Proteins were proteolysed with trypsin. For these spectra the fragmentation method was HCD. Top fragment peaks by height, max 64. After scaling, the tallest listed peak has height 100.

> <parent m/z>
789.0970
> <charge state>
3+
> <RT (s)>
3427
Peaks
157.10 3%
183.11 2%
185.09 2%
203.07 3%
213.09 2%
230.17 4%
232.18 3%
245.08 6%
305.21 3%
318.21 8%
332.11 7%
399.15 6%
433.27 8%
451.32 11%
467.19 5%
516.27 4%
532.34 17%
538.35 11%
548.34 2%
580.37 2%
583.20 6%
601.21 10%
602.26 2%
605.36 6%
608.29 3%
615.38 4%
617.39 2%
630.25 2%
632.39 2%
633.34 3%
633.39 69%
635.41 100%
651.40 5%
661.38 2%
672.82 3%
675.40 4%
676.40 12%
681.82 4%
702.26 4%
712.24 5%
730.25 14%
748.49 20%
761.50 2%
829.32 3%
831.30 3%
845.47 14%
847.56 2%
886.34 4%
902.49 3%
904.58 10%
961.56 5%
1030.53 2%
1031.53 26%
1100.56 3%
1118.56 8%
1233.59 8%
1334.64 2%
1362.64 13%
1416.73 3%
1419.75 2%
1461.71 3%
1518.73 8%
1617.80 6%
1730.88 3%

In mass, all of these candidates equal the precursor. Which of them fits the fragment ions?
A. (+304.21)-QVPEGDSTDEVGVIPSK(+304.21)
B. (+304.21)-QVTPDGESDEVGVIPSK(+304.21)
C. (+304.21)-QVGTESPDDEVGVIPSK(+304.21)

B, sequence (+304.21)-QVTPDGESDEVGVIPSK(+304.21). b and y ions matched: 16 for A, 20 for B and 16 for C.

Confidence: 0.99
Matched peaks:
int VG	157.10
int PS	185.09
int SD	203.07
int PD	213.09
int DE	245.08
whole tag	305.21
y3²⁺	318.21
int ESD	332.11
int PDGE	399.15
b1	433.27
y1	451.32
b2	532.34
y2	538.35
int PDGESD	601.21
b3-H2O	615.38
y3-H2O	617.39
b3	633.39
y3	635.41
y4	748.49
b5	845.47
y5	847.56
b6	902.49
y6	904.58
b7	1031.53
b8-H2O	1100.56
b8	1118.56
b9	1233.59
a10	1334.64
b10	1362.64
b11	1461.71
b12	1518.73
b13	1617.80
b14	1730.88